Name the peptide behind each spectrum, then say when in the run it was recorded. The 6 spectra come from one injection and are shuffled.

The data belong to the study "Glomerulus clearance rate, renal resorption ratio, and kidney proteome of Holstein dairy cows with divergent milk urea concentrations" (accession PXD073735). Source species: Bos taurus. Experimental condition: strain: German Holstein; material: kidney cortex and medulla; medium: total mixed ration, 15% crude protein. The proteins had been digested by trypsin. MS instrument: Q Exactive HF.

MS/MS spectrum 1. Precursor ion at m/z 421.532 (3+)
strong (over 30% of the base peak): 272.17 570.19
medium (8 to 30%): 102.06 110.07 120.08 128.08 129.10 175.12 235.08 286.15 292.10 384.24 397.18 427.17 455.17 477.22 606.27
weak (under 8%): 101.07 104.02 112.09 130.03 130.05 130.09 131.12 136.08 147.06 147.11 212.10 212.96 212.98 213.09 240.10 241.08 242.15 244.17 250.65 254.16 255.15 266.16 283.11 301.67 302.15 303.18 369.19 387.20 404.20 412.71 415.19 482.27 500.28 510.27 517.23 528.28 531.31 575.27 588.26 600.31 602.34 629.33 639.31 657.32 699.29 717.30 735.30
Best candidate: ERELEEC[Propionamide]QR (almost certain)
Fragment ions: 101.07 = immonium Q | 102.06 = a1 | 112.09 = immonium R-17 | 175.12 = y1 | 286.15 = b2 | 303.18 = y2 | 387.20 = a3 | 397.18 = b3-18 | 415.19 = b3 | 477.22 = y3 | 500.28 = a4 | 510.27 = b4-18 | 528.28 = b4 | 588.26 = y4-18 | 606.27 = y4 | 639.31 = b5-18 | 657.32 = b5 | 717.30 = y5-18 | 735.30 = y5
RT: 16.2 min

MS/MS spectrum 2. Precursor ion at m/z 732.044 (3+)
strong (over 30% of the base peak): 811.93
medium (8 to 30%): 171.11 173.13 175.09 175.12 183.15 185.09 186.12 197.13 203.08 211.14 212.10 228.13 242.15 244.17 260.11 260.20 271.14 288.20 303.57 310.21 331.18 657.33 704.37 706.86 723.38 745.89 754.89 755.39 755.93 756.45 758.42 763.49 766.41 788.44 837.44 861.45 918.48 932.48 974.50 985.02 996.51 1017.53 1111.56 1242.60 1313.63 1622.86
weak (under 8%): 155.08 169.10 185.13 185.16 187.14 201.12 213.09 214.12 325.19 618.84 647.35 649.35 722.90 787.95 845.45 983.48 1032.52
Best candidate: MAGVNVPLVAMHHAYVVTER (almost certain)
Fragment ions: 171.11 = internal VA | 173.13 = internal VT-28 | 175.09 = a2 | 175.12 = y1 | 183.15 = internal PL-28 | 186.12 = internal VN-28 | 197.13 = internal VP | 201.12 = internal VT | 203.08 = b2 | 211.14 = internal PL | 214.12 = internal VN | 228.13 = internal AGV | 260.11 = b3 | 271.14 = internal GVN | 310.21 = internal VPL | 649.35 = internal PLVAMH | 657.33 = y11(2+) | 706.86 = y12(2+) | 754.89 = y13-17(2+) | 755.39 = y13-17(2+) M+1 | 766.41 = y6 | 811.93 = y14(2+) | 837.44 = y7 | 861.45 = y15(2+) | 918.48 = y16(2+) | 974.50 = y8 | 996.51 = y18(2+) | 1111.56 = y9 | 1242.60 = y10 | 1313.63 = y11 | 1622.86 = y14
RT: 88.9 min

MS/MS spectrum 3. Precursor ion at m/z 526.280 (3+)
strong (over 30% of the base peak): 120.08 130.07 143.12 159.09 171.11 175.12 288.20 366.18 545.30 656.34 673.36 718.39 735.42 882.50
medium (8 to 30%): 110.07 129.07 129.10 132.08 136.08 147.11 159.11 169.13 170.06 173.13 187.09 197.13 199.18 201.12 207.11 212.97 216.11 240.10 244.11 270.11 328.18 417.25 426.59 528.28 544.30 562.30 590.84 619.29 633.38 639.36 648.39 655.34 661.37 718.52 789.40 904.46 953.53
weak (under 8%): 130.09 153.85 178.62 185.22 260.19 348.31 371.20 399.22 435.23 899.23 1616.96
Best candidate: LDHPVVGWQQELR (almost certain)
Fragment ions: 110.07 = immonium H | 159.09 = immonium W | 169.13 = internal PV-28 | 175.12 = y1 | 197.13 = internal PV | 201.12 = a2 | 216.11 = internal GW-28 | 244.11 = internal GW | 288.20 = y2 | 328.18 = y5-18(2+) | 366.18 = b3 | 417.25 = y3 | 528.28 = y4-17 | 545.30 = y4 | 562.30 = b5 | 633.38 = a6 | 655.34 = y5-18 | 656.34 = y5-17 | 661.37 = b6 | 673.36 = y5 | 718.39 = b7 | 904.46 = b8
RT: 58.0 min

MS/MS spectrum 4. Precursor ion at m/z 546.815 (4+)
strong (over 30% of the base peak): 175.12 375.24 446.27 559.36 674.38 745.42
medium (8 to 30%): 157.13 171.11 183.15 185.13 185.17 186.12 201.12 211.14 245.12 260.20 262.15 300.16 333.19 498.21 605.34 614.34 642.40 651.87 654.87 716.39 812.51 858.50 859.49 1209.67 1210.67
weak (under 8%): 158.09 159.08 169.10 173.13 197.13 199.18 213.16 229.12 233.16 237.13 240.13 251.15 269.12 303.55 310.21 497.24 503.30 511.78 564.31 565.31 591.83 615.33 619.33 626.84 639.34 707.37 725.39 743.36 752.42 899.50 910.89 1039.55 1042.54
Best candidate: VAFGKPLVEQGTVLADIALSR (almost certain)
Fragment ions: 157.13 = internal LA-28 | 158.09 = y1-17 | 159.08 = internal GT | 171.11 = b2 | 173.13 = internal TV-28 | 175.12 = y1 | 183.15 = internal PL-28 | 185.13 = internal LA | 185.17 = internal LV-28 | 186.12 = internal GK | 201.12 = internal TV | 211.14 = internal PL | 213.16 = internal LV | 229.12 = internal VE | 245.12 = y2-17 | 262.15 = y2 | 300.16 = internal LAD | 310.21 = internal PLV | 333.19 = internal FGK | 375.24 = y3 | 446.27 = y4 | 503.30 = b5 | 559.36 = y5 | 605.34 = b12-18(2+) | 614.34 = b12(2+) | 654.87 = b13-18(2+) | 674.38 = y6 | 745.42 = y7 | 812.51 = b8 | 858.50 = y8 | 1209.67 = b12-18 | 1210.67 = b12-18 M+1
RT: 88.7 min

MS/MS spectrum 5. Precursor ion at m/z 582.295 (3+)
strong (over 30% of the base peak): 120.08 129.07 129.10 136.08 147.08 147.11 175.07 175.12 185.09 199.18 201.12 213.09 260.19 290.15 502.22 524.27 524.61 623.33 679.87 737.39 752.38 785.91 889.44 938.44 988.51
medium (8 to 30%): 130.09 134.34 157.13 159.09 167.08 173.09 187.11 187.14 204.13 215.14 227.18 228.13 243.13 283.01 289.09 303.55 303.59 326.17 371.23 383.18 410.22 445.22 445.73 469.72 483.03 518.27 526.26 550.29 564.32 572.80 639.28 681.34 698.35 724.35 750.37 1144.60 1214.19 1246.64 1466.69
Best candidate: SSPDLTGVVHAYEELK (almost certain)
Fragment ions: 129.10 = y1-18 | 130.09 = y1-17 | 136.08 = immonium Y | 147.08 = a2 | 147.11 = y1 | 175.07 = b2 | 260.19 = y2 | 326.17 = internal PDL | 371.23 = y3-18 | 445.22 = y7(2+) | 445.73 = y7(2+) M+1 | 518.27 = y4 | 524.27 = y14(3+) | 524.61 = y14(3+) M+1 | 572.80 = y10(2+) | 623.33 = y11(2+) | 679.87 = y12(2+) | 681.34 = y5 | 737.39 = y13(2+) | 752.38 = y6 | 785.91 = y14(2+) | 889.44 = y7 | 988.51 = y8 | 1144.60 = y10
RT: 84.1 min

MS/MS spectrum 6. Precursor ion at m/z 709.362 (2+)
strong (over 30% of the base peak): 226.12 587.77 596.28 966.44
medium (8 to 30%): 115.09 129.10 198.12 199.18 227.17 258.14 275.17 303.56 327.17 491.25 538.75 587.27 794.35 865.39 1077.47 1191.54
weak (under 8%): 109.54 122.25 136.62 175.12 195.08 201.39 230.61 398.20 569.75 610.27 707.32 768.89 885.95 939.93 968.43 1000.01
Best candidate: LLPQTASTDSEQK (almost certain)
Fragment ions: 129.10 = y1-18 | 198.12 = internal PQ-28 | 199.18 = a2 | 226.12 = internal PQ | 227.17 = b2 | 258.14 = y2-17 | 275.17 = y2 | 327.17 = internal PQT | 398.20 = internal PQTA | 491.25 = y4 | 538.75 = y10-18(2+) | 587.27 = y11-18(2+) | 587.77 = y11-17(2+) | 596.28 = y11(2+) | 707.32 = y6 | 794.35 = y7 | 865.39 = y8 | 966.44 = y9 | 1077.47 = y10-17 | 1191.54 = y11
RT: 30.8 min